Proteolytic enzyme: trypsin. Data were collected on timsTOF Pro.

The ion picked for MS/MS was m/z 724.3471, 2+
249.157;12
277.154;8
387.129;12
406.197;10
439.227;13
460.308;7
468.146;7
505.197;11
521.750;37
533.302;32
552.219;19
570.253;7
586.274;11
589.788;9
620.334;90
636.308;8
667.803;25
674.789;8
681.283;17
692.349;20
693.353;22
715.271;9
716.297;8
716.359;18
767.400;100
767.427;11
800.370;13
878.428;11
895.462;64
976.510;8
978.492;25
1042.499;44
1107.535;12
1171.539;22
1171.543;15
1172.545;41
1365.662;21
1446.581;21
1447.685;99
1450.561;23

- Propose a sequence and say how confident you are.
  LYEM(ox)QFSSSALR
Confidence in the match: 99%
Competing matches: none close

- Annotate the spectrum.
  a2+ 249.157 | b2+ 277.154 | b3+ 406.197 | y8-H2O++ 439.227 | y9++ 521.750 | y5+ 533.302 | y10++ 586.274 | y6+ 620.334 | y11++ 667.803 | b5+ 681.283 | prec-CH4SO++ 692.349 | y7+ 767.400 | y8-NH3+ 878.428 | y8+ 895.462 | y9-CH4SO+ 978.492 | y9+ 1042.499 | y10-CH4SO+ 1107.535 | y10+ 1171.539 | prec+ 1447.685

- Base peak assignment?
  Peak at m/z 767.400, assigned y7+: the last 7 residues (FSSSALR), charge 1+.